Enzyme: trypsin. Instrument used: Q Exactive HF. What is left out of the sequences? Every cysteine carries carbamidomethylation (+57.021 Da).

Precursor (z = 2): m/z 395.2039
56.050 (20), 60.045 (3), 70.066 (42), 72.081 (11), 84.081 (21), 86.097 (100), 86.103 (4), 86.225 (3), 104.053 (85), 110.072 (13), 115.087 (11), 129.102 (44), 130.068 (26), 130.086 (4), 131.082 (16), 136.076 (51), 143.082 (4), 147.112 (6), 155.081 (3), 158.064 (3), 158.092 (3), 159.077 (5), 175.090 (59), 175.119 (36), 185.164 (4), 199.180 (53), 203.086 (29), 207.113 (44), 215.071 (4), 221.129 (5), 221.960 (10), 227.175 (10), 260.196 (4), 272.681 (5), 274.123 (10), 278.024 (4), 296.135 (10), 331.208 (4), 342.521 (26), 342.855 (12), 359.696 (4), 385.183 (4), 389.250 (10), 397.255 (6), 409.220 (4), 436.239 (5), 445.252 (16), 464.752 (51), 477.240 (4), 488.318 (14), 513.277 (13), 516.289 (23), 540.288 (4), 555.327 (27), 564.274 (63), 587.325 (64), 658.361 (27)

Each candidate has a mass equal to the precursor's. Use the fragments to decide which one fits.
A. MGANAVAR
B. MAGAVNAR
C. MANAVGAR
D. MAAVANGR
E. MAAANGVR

E, which is MAAANGVR. Ion matches (b and y): 2 for A, 4 for B, 4 for C, 6 for D and 8 for E.

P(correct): 0.99
Identified fragments:
175.119,y1
331.208,y3
445.252,y4
516.289,y5
587.325,y6
658.361,y7
203.086,b2
274.123,b3
158.092,y1-17
175.090,a2
72.081,Imm-V
104.053,Imm-M